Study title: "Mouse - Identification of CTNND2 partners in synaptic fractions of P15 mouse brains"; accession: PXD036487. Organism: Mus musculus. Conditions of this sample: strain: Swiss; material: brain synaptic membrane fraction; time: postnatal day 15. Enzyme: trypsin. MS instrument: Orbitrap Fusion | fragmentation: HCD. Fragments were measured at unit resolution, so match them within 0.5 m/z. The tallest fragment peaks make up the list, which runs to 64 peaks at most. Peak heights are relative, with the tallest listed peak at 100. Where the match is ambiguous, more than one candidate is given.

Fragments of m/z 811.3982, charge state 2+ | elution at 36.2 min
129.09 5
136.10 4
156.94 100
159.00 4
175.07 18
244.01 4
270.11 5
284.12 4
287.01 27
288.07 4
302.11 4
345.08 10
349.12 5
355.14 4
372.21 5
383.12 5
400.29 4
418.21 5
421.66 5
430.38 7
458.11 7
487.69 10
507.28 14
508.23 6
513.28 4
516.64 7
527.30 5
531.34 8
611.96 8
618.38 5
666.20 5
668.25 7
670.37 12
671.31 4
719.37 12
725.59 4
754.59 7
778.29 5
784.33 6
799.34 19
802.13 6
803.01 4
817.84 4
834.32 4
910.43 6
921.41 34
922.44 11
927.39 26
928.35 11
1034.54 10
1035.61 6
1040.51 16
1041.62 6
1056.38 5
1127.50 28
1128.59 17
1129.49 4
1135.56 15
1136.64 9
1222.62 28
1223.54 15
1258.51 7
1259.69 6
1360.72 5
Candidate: GNDLSTISDTSPMKR (0.99)
Mods: none
Monoisotopic mass: 1620.7777 Da
Precursor mass error: +2.5 ppm
Explained intensity: 51%
Organism: Mus musculus
Observed mass: 1620.782 Da
Residues the ladder does not order: G1-D3, P12-K14
Peak annotations:
ion	m/z
y1-H2O	156.94
y8	921.41
y11	1222.62
b3	287.01
y1	175.07
y10	1135.56
y11 M+1	1223.54
y6	719.37
y8 M+1	922.44
y9	1034.54
y10 M+1	1136.64
y11(2+)	611.96
y4	531.34
y12(2+)	668.25
y9 M+1	1035.61
y5	618.38
b4-NH3	383.12
b3-NH3	270.11
a4	372.21
b4	400.29
y4-H2O	513.28
y7	834.32